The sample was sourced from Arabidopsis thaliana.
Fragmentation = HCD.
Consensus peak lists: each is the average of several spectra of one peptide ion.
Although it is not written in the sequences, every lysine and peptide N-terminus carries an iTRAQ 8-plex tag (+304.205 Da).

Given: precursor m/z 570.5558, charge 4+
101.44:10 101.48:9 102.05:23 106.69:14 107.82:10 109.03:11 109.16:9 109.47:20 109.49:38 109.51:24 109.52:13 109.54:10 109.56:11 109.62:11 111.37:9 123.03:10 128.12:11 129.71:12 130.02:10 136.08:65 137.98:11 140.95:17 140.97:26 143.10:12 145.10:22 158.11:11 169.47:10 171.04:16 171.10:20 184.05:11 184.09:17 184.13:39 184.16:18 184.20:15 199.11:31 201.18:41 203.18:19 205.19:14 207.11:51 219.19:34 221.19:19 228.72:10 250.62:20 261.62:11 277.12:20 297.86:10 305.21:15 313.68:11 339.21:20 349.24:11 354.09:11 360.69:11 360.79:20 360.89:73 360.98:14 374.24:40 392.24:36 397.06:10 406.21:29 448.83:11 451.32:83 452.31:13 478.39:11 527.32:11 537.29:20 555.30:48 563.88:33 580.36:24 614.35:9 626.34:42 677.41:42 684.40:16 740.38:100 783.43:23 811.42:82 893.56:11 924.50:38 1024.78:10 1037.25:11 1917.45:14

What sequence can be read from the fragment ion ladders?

A precursor at m/z 570.5558 with charge 4+ means a neutral mass of 2278.194 Da.

From a start of water plus a proton (19.018), the y ions read from the C-terminal end:
y1 451.32: +432.30 = K(+304.21)
y2 580.36: +129.04 = E
y3 677.41: +97.05 = P
Subtracting the last y ion from MH+: 1601.79 = a gap, left open

Starting from a proton (1.007), the b series reads from the N-terminus:
b1 392.24: +391.23 = S with the terminal +304.21
b2 555.30: +163.06 = Y
b3 626.34: +71.04 = A
b4 740.38: +114.04 = N
b5 811.42: +71.04 = A
b6 924.50: +113.08 = L/I

The complement of y 677.41 lies 678.30 from b 924.50: a gap, left open

That gives SYANAL(678.30 Da)PEK; these steps do not settle the rest. I and L are not distinguished.

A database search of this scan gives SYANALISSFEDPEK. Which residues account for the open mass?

678.30 Da is ISSFED, whose residues add up to 678.286.
Its calculated mass is 2278.194 Da, and the precursor gives 2278.194.

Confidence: 99%
Matched peaks: 451.32: y1 +K | 580.36: y2 +E | 677.41: y3 +P | 339.21: y3^2+ | 392.24: b1 +S | 555.30: b2 +Y | 626.34: b3 +A | 740.38: b4 +N | 811.42: b5 +A | 924.50: b6 +L | 537.29: b2-18 | 527.32: a2 | 783.43: a5 | 102.05: imm E | 136.08: imm Y | 305.21: tag ion | 452.31: y1 13C